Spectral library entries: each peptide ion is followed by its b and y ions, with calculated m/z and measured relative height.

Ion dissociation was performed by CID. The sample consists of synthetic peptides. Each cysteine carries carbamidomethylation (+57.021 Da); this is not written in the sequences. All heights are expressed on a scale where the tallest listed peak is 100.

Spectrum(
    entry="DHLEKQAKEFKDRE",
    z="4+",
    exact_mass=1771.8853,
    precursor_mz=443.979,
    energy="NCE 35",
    mz_values=[148.060, 183.099, 183.592, 208.443, 210.098, 232.122, 248.114, 251.129, 253.093, 274.145, 274.808, 275.136, 304.162, 312.161, 341.514, 347.680, 360.521, 366.177, 376.190, 384.200, 409.544, 411.709, 412.201, 419.188, 426.898, 452.242, 469.912, 476.248, 495.220, 507.607, 511.767, 540.278, 542.618, 547.283, 553.293, 575.796, 613.812, 623.315, 639.844, 677.859, 694.352, 704.365, 751.373, 822.410, 823.394, 829.436, 951.489, 1022.527],
    intensity_values=[1, 1, 1, 1, 1, 1, 1, 1, 16, 2, 1, 1, 3, 1, 1, 100, 1, 6, 1, 6, 1, 10, 10, 16, 16, 1, 4, 6, 10, 52, 24, 27, 3, 3, 1, 11, 1, 5, 3, 1, 2, 1, 1, 1, 2, 1, 1, 1],
    assignment=["y1", "y4(3+)", "b3(2+)", "b5(3+)", "y3(2+)", "y5(3+)", "b4(2+)", "b6(3+)", "b2", "y4(2+)", "b7(3+)", "y6(3+)", "y2", "b5(2+)", "y8(3+)", "y5(2+)", "b9(3+)", "b3", "b6(2+)", "y9(3+)", "b10(3+)", "b7(2+)", "y6(2+)", "y3", "y10(3+)", "b11(3+)", "y11(3+)", "y7(2+)", "b4", "y12(3+)", "y8(2+)", "b9(2+)", "b13(3+)", "y4", "y13(3+)", "y9(2+)", "b10(2+)", "b5", "y10(2+)", "b11(2+)", "y5", "y11(2+)", "b6", "b7", "y6", "y13(2+)", "y7", "y8"]
)

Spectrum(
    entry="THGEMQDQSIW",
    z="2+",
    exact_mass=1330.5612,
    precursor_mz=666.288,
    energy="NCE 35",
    mz_values=[205.097, 239.114, 296.135, 318.181, 400.156, 405.213, 425.178, 464.185, 507.701, 533.272, 556.218, 564.243, 648.299, 684.277, 776.357, 799.304, 907.398, 927.362, 1014.395, 1036.440, 1093.462, 1127.479],
    intensity_values=[28, 1, 1, 9, 3, 4, 2, 3, 10, 6, 36, 64, 67, 16, 7, 12, 2, 13, 14, 1, 1, 100],
    assignment=["y1", "b2", "b3", "y2", "b7(2+)", "y3", "b4", "b8(2+)", "b9(2+)", "y4", "b5", "b10(2+)", "y5", "b6", "y6", "b7", "y7", "b8", "b9", "y8", "y9", "b10"]
)

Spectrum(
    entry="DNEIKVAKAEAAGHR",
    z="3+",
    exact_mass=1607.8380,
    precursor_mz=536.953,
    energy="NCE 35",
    mz_values=[175.119, 185.103, 220.622, 230.077, 256.140, 312.178, 320.662, 350.187, 356.180, 359.120, 369.199, 420.228, 440.236, 449.753, 455.746, 472.204, 485.272, 505.281, 511.274, 549.793, 569.328, 585.312, 600.299, 620.830, 625.870, 640.316, 649.341, 690.391, 699.367, 711.353, 717.870, 747.413, 770.404, 839.448, 898.499, 910.485, 969.536, 1009.554, 1098.579, 1169.616, 1297.675],
    intensity_values=[13, 5, 2, 23, 4, 16, 3, 1, 31, 40, 41, 13, 55, 8, 34, 19, 20, 62, 94, 8, 100, 10, 6, 9, 99, 50, 3, 48, 17, 52, 28, 2, 23, 3, 13, 5, 2, 3, 1, 1, 1],
    assignment=["y1", "y3(2+)", "y4(2+)", "b2", "y5(2+)", "y2", "y6(2+)", "b6(2+)", "y7(2+)", "b3", "y3", "y8(2+)", "y4", "b8(2+)", "y9(2+)", "b4", "b9(2+)", "y10(2+)", "y5", "b10(2+)", "y11(2+)", "b11(2+)", "b5", "b12(2+)", "y12(2+)", "y6", "b13(2+)", "y13(2+)", "b6", "y7", "b14(2+)", "y14(2+)", "b7", "y8", "b8", "y9", "b9", "y10", "b10", "b11", "b13"]
)

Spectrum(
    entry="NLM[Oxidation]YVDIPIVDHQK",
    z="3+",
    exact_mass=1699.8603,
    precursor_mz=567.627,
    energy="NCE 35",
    mz_values=[206.619, 228.134, 264.132, 275.171, 313.666, 370.208, 375.170, 412.230, 418.735, 475.277, 527.257, 538.233, 582.325, 626.326, 637.301, 663.856, 713.855, 737.374, 739.410, 752.328, 777.885, 793.916, 836.462, 865.412, 949.547, 962.465, 1064.573, 1163.642, 1174.618, 1289.645, 1326.705, 1426.703],
    intensity_values=[1, 5, 1, 1, 2, 1, 6, 3, 20, 16, 4, 5, 8, 7, 4, 47, 5, 100, 6, 7, 8, 5, 10, 7, 2, 1, 1, 1, 1, 1, 1, 1],
    assignment=["y3(2+)", "b2", "y4(2+)", "y2", "y5(2+)", "y6(2+)", "b3", "y3", "y7(2+)", "y8(2+)", "y4", "b4", "y10(2+)", "y5", "b5", "y11(2+)", "b12(2+)", "y12(2+)", "y6", "b6", "b13(2+)", "y13(2+)", "y7", "b7", "y8", "b8", "y9", "y10", "b10", "b11", "y11", "b12"]
)

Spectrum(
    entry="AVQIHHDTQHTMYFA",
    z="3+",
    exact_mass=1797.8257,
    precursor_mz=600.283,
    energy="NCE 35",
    mz_values=[171.113, 237.123, 275.161, 299.171, 343.690, 385.171, 400.187, 412.255, 449.200, 499.724, 515.757, 531.227, 549.314, 557.237, 584.286, 625.767, 632.275, 634.810, 686.373, 694.296, 700.330, 750.838, 769.334, 781.862, 801.400, 897.392, 902.448, 998.440, 1030.506, 1113.467, 1167.565, 1250.526, 1268.613, 1387.585, 1399.654],
    intensity_values=[1, 10, 1, 1, 1, 1, 3, 1, 1, 1, 2, 1, 1, 1, 3, 3, 1, 4, 2, 1, 15, 3, 3, 100, 1, 1, 1, 1, 1, 1, 1, 1, 1, 1, 1],
    assignment=["b2", "y2", "b5(2+)", "b3", "b6(2+)", "y6(2+)", "y3", "b4", "y7(2+)", "y8(2+)", "b9(2+)", "y4", "b5", "y9(2+)", "b10(2+)", "y10(2+)", "y5", "b11(2+)", "b6", "y11(2+)", "b12(2+)", "y12(2+)", "y6", "b13(2+)", "b7", "y7", "b8", "y8", "b9", "y9", "b10", "y10", "b11", "y11", "b12"]
)

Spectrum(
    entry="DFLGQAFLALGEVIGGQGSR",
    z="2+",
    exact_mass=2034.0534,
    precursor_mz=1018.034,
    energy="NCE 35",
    mz_values=[319.172, 376.187, 433.208, 447.231, 480.249, 504.252, 561.267, 561.274, 572.309, 632.304, 674.358, 702.386, 737.904, 773.426, 779.372, 801.934, 830.444, 886.986, 892.456, 902.469, 959.490, 960.521, 963.493, 1072.575, 1076.578, 1133.599, 1143.612, 1256.696, 1262.642, 1361.710, 1403.764, 1474.794, 1474.801, 1531.816, 1588.837, 1602.860, 1659.881, 1716.896, 1773.917, 1860.949],
    intensity_values=[4, 1, 3, 8, 9, 19, 57, 57, 3, 13, 39, 1, 4, 29, 9, 7, 11, 95, 22, 34, 100, 16, 40, 42, 53, 16, 39, 24, 13, 37, 19, 54, 54, 24, 5, 2, 3, 9, 3, 3],
    assignment=["y3", "b3", "b4", "y4", "y10(2+)", "y5", "b5", "y6", "y12(2+)", "b6", "y7", "y14(2+)", "y15(2+)", "y8", "b7", "y16(2+)", "y17(2+)", "y18(2+)", "b8", "y9", "y10", "y19(2+)", "b9", "y11", "b10", "b11", "y12", "y13", "b12", "b13", "y14", "b14", "y15", "b15", "b16", "y16", "y17", "b17", "b18", "b19"]
)

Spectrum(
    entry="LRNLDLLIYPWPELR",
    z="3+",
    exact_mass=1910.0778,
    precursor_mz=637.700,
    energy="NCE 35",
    mz_values=[249.163, 257.653, 270.192, 288.203, 350.692, 363.219, 384.235, 399.219, 417.246, 419.761, 476.303, 480.751, 497.319, 514.298, 537.293, 557.835, 593.835, 606.361, 612.346, 699.401, 700.378, 707.890, 725.430, 747.927, 764.432, 797.430, 812.448, 821.454, 838.515, 868.990, 899.504, 951.599, 960.494, 1073.578, 1114.662, 1186.662, 1211.715, 1397.794],
    intensity_values=[1, 2, 1, 2, 1, 1, 1, 50, 1, 7, 35, 56, 1, 20, 6, 94, 1, 3, 1, 8, 8, 1, 5, 1, 1, 100, 1, 1, 15, 1, 1, 35, 23, 3, 19, 1, 1, 1],
    assignment=["b4(2+)", "y4(2+)", "b2", "y2", "y5(2+)", "b6(2+)", "b3", "y6(2+)", "y3", "b7(2+)", "b8(2+)", "y7(2+)", "b4", "y4", "y8(2+)", "b9(2+)", "y9(2+)", "b10(2+)", "b5", "b11(2+)", "y5", "y11(2+)", "b6", "b12(2+)", "y12(2+)", "y6", "b13(2+)", "y13(2+)", "b7", "b14(2+)", "y14(2+)", "b8", "y7", "y8", "b9", "y9", "b10", "b11"]
)

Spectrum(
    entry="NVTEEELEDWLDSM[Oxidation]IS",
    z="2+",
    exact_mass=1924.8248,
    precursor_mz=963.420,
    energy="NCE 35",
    mz_values=[315.166, 366.169, 444.209, 453.201, 568.228, 573.251, 681.312, 702.294, 815.378, 867.392, 944.421, 982.419, 1059.448, 1111.461, 1224.545, 1245.527, 1353.588, 1358.611, 1473.638, 1482.630, 1560.670, 1611.673, 1707.705, 1712.721],
    intensity_values=[1, 1, 4, 5, 15, 9, 37, 23, 31, 38, 100, 47, 38, 34, 32, 55, 17, 64, 22, 13, 7, 5, 26, 1],
    assignment=["b3", "y3", "b4", "y4", "y5", "b5", "y6", "b6", "b7", "y7", "b8", "y8", "b9", "y9", "y10", "b10", "y11", "b11", "b12", "y12", "b13", "y13", "b14", "y14"]
)